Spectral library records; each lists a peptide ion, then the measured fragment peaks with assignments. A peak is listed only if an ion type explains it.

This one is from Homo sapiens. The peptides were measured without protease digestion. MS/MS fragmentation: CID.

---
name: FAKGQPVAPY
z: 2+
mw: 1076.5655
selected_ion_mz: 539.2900
msms:
  279.134: 0.68  # y2+
  350.171: 0.18  # y3+
  448.752: 0.03  # b9++
  514.277: 0.02  # b5-H2O+
  515.261: 0.03  # b5-NH3+
  532.289: 0.06  # b5+
  546.293: 0.23  # y5+
  728.410: 0.25  # b7+
  799.447: 1.00  # b8+
  859.468: 0.03  # y8+
Confidence: 0.99